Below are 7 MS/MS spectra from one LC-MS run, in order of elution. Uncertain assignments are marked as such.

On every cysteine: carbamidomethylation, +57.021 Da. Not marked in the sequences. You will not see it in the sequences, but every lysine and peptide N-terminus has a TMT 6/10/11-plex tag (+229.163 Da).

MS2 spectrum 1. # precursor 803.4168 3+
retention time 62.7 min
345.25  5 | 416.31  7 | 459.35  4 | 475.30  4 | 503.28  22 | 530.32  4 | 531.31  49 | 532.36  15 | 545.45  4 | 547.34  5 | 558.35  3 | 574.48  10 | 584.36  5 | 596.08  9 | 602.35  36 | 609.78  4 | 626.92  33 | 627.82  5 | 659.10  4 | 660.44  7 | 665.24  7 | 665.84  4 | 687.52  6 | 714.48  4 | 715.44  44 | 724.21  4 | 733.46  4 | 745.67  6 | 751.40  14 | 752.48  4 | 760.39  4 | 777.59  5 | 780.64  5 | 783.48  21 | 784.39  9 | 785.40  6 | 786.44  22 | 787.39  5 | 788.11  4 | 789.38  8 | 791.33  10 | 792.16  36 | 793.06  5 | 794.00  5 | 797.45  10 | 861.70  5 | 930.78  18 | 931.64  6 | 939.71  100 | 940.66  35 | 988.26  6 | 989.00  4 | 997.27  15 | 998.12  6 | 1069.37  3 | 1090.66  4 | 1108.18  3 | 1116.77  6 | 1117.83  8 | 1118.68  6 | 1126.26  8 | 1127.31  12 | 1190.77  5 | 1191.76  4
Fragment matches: 503.28 -> a2; 531.31 -> b2; 532.36 -> b2 M+1; 596.08 -> y9²⁺; 609.78 -> b8²⁺; 626.92 -> y15³⁺; 660.44 -> y10²⁺; 789.38 -> y12²⁺; 797.45 -> precursor-H2O³⁺; 930.78 -> y15-H2O²⁺; 939.71 -> y15²⁺; 997.27 -> y16²⁺; 1117.83 -> b16²⁺; 1190.77 -> y9; 1191.76 -> y9 M+1
Peptide: WN[Deamidated]SGREEEGGNLGYKPR 0.98
Mass error: -0.0 ppm
Order not fixed by the main ion series: S3-R5, G9-P16

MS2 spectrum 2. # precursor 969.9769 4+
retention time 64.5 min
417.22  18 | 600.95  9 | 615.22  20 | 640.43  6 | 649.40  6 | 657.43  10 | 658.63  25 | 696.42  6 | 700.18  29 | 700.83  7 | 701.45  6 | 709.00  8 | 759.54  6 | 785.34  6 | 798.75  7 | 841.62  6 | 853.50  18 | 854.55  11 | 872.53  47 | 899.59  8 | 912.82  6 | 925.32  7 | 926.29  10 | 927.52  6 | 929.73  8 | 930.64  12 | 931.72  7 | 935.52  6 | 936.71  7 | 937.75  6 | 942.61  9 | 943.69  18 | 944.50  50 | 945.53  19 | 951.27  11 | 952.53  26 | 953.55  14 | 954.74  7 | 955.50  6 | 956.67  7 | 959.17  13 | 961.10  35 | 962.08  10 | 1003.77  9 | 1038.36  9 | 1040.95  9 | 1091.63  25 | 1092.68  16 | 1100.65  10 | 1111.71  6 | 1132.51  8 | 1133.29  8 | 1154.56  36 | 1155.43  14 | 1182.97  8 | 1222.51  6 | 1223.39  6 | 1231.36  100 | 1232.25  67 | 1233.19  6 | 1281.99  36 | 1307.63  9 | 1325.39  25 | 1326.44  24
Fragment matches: 417.22 -> y4; 657.43 -> b5; 658.63 -> b11²⁺; 709.00 -> b12²⁺; 853.50 -> y8; 854.55 -> y8 M+1; 929.73 -> y27³⁺; 944.50 -> b8; 945.53 -> b8 M+1; 952.53 -> y9; 953.55 -> y9 M+1; 1091.63 -> b9; 1092.68 -> b9 M+1; 1154.56 -> y11; 1155.43 -> y11 M+1; 1182.97 -> y23²⁺; 1231.36 -> y24²⁺; 1281.99 -> y25²⁺; 1325.39 -> y26²⁺
Peptide: STPAATADFHSTPTPSPLRPSSSEATTVSAYN[Deamidated]GQGR 0.85
Mass error: +0.5 ppm
Order not fixed by the main ion series: S1-A5, T6-D8, T14-A25, S29-N32, G33-R36

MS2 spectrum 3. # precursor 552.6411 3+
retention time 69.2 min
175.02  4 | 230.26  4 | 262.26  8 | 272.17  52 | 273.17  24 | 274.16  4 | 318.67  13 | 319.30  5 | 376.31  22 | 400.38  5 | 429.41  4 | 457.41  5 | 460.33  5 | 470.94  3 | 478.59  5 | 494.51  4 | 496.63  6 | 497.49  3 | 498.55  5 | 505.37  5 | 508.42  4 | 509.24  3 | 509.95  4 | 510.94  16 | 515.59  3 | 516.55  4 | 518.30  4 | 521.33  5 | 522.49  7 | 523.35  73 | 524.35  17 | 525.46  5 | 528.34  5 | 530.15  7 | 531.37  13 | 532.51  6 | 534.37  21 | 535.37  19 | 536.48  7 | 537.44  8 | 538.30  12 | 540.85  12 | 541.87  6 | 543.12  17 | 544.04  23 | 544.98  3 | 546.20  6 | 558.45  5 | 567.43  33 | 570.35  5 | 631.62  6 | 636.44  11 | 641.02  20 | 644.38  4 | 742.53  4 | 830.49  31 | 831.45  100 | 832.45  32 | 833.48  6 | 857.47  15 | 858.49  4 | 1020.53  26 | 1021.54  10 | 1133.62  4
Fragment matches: 262.26 -> y2²⁺; 318.67 -> y3²⁺; 376.31 -> y1; 400.38 -> y4²⁺; 457.41 -> b2; 505.37 -> y2-H2O; 510.94 -> b7²⁺; 523.35 -> y2; 524.35 -> y2 M+1; 544.04 -> y7²⁺; 567.43 -> b8²⁺; 570.35 -> b3; 636.44 -> y3; 641.02 -> b9²⁺ or y9-H2O²⁺; 742.53 -> b5; 857.47 -> b6; 858.49 -> b6 M+1; 1020.53 -> b7; 1021.54 -> b7 M+1; 1133.62 -> b8
Peptide: QVLGN[Deamidated]DYIM[Oxidation]K 0.95
Mass error: +0.5 ppm
Order not fixed by the main ion series: Q1-V2, G4-N5

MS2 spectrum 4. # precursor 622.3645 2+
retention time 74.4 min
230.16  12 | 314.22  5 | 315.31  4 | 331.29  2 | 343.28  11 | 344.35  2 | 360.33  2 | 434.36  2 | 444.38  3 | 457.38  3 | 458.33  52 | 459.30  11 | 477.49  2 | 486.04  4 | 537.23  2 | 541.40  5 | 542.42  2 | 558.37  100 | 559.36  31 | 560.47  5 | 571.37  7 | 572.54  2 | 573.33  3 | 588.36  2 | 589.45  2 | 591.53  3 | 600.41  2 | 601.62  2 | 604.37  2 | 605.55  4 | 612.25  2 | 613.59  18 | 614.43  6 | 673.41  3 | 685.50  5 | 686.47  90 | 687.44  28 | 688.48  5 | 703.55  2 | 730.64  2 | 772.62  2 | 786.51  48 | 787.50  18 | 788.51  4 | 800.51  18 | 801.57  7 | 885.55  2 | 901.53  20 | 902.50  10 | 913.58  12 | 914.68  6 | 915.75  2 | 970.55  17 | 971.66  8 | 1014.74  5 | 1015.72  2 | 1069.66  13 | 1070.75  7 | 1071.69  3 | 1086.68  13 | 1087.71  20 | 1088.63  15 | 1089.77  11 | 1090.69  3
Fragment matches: 314.22 -> y3-NH3; 331.29 -> y3; 343.28 -> b1; 444.38 -> y4; 458.33 -> b2; 459.30 -> b2 M+1; 541.40 -> y5-NH3; 542.42 -> y5-NH3 M+1; 558.37 -> y5; 559.36 -> y5 M+1; 571.37 -> b3; 572.54 -> b3 M+1; 613.59 -> precursor-H2O²⁺; 673.41 -> y6; 686.47 -> b4; 687.44 -> b4 M+1; 786.51 -> y7; 787.50 -> y7 M+1; 800.51 -> b5; 801.57 -> b5 M+1; 885.55 -> a6; 901.53 -> y8; 902.50 -> y8 M+1; 913.58 -> b6; 914.68 -> b6 M+1; 970.55 -> b7; 971.66 -> b7 M+1; 1069.66 -> b8; 1070.75 -> b8 M+1
Peptide: LDLN[Deamidated]NIGVR 0.95; else LDLNN[Deamidated]IGVR 0.05
The site of the modification is ambiguous.
Mass error: +0.8 ppm
Organism: Synechococcus elongatus
Order not fixed by the main ion series: none

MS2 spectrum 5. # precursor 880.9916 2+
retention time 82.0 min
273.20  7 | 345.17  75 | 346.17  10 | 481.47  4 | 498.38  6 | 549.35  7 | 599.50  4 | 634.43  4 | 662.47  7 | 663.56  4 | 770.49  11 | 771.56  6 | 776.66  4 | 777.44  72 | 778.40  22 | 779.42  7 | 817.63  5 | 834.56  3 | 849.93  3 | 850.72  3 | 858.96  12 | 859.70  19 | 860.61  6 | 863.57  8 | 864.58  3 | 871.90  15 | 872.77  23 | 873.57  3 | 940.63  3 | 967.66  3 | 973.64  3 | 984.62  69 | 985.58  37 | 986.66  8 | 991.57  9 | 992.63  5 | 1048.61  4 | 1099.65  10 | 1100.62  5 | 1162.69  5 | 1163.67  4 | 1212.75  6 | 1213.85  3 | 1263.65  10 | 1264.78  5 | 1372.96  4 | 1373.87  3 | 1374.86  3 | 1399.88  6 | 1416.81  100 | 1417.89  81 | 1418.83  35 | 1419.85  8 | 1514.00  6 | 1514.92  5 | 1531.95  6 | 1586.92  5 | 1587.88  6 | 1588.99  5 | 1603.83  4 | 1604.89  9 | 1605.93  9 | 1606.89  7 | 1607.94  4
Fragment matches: 345.17 -> b1; 498.38 -> y4; 549.35 -> b3; 599.50 -> y5; 634.43 -> a4; 662.47 -> b4; 663.56 -> b4 M+1; 770.49 -> y7; 771.56 -> y7 M+1; 777.44 -> b5; 778.40 -> b5 M+1; 871.90 -> precursor-H2O²⁺; 967.66 -> y9-NH3; 973.64 -> b7-H2O; 984.62 -> y9; 985.58 -> y9 M+1; 991.57 -> b7; 992.63 -> b7 M+1; 1048.61 -> b8; 1099.65 -> y10; 1100.62 -> y10 M+1; 1162.69 -> b9; 1163.67 -> b9 M+1; 1212.75 -> y11; 1213.85 -> y11 M+1; 1263.65 -> b10; 1264.78 -> b10 M+1; 1399.88 -> y13-NH3; 1416.81 -> y13; 1417.89 -> y13 M+1; 1586.92 -> b13; 1587.88 -> b13 M+1
Peptide: N[Deamidated]GFIDTIGNTPLIR 0.99
Mass error: +0.9 ppm
Organism: Synechococcus elongatus
Order not fixed by the main ion series: G2-F3, T6-I7, P11-I13

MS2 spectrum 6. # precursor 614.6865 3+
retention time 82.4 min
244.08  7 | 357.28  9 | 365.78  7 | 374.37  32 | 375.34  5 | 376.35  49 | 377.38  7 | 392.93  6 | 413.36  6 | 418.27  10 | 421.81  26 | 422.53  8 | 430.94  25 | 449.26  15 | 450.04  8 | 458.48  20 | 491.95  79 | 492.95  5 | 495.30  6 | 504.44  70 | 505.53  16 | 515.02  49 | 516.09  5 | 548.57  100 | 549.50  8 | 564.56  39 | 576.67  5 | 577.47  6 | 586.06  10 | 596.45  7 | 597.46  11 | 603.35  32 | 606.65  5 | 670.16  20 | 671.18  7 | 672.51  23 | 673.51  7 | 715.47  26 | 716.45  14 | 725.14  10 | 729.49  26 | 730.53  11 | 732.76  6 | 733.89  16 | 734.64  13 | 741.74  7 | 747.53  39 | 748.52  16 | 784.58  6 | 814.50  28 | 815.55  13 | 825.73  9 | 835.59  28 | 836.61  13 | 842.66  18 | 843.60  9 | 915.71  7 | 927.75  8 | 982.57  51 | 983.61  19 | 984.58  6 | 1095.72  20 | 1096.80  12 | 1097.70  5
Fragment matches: 374.37 -> y4²⁺; 376.35 -> y1; 377.38 -> y1 M+1; 418.27 -> b5²⁺ or a2; 430.94 -> y5²⁺; 491.95 -> b6²⁺; 504.44 -> y2; 505.53 -> y2 M+1; 548.57 -> b7²⁺; 586.06 -> y7²⁺; 670.16 -> b9²⁺; 672.51 -> b4; 673.51 -> b4 M+1; 725.14 -> b10-H2O²⁺; 729.49 -> y4-H2O; 730.53 -> y4-H2O M+1; 733.89 -> b10²⁺; 747.53 -> y4; 748.52 -> y4 M+1; 835.59 -> b5; 836.61 -> b5 M+1; 982.57 -> b6; 983.61 -> b6 M+1; 1095.72 -> b7; 1096.80 -> b7 M+1
Peptide: SEIIYFLN[Deamidated]QQK 0.65; else SEIIYFLNQ[Deamidated]QK 0.30; else SEIIYFLNQQ[Deamidated]K 0.05
The site of the modification is ambiguous.
Organism: Synechococcus elongatus

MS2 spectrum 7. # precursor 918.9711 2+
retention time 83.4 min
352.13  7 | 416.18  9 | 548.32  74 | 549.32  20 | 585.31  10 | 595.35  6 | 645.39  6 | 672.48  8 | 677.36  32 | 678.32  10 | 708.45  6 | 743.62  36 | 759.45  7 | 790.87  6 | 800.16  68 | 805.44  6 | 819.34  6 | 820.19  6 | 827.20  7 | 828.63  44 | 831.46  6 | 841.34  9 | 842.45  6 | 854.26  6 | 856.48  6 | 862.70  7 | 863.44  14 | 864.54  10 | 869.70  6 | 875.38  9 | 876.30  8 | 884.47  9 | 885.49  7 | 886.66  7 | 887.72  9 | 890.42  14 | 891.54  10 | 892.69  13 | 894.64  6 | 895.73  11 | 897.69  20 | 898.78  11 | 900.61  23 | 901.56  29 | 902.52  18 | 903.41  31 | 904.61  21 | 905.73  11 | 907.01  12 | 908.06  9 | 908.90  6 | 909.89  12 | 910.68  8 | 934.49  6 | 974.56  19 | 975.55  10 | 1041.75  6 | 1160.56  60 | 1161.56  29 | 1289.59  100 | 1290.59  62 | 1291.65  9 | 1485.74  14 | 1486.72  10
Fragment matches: 352.13 -> y3; 548.32 -> y5; 549.32 -> y5 M+1; 585.31 -> b3; 672.48 -> b4; 677.36 -> y6; 678.32 -> y6 M+1; 759.45 -> b5; 863.44 -> y7; 903.41 -> b7; 904.61 -> b7 M+1; 909.89 -> precursor-H2O²⁺; 934.49 -> y8; 974.56 -> b8; 975.55 -> b8 M+1; 1160.56 -> b9; 1161.56 -> b9 M+1; 1289.59 -> b10; 1290.59 -> b10 M+1; 1485.74 -> b12; 1486.72 -> b12 M+1
Peptide: QNISSGSAWEPVLGY 0.99
Mass error: +1.1 ppm
Order not fixed by the main ion series: Q1-I3, G6-S7, P11-V12, L13-Y15

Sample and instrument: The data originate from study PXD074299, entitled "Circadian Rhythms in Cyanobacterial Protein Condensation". The sample was sourced from Synechococcus elongatus PCC 7942 = FACHB-805. Conditions of this sample: strain: PCC 7942; time: dawn; extract: insoluble pellet fraction. Digestion enzyme: trypsin. Data were collected with CID fragmentation on Orbitrap Fusion Lumos. Expect fragment mass errors of up to 0.5 m/z.